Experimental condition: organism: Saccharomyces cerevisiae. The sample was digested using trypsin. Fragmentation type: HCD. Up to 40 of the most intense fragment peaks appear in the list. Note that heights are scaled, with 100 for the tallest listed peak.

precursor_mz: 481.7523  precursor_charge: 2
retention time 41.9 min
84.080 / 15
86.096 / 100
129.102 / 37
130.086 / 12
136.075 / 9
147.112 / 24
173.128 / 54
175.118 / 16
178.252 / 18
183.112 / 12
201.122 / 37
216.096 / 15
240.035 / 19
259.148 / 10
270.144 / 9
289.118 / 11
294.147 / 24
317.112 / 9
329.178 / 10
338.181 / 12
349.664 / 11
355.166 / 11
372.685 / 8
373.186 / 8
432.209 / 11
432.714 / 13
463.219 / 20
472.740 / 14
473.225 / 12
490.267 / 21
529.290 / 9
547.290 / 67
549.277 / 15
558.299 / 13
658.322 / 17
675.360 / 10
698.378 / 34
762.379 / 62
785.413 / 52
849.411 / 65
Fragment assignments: 147.112 is y1, 294.147 is y2, 490.267 is y4, 547.290 is y5, 338.181 is y6^2, 762.379 is y7, 849.411 is y8, 201.122 is b2, 129.102 is y1-H2O, 130.086 is y1-NH3, 658.322 is y6-NH3, 698.378 is y7-CH4SO, 372.685 is y7-H2O^2, 785.413 is y8-CH4SO, 183.112 is b2-H2O, 270.144 is b3-H2O, 173.128 is a2, 472.740 is parent-H2O^2, 216.096 is int SQ, 84.080 is immonium K-NH3, 86.096 is immonium L/I
Likeliest peptide: ISSQGPVM(ox)K - 0.99
Chemical formula: C40H71N11O14S
Monoisotopic mass: 961.4903 Da
Precursor error: -0.2 ppm
Intensity explained: 75%
Observed mass: 961.490 Da
Stretches of unproven order: P6-V7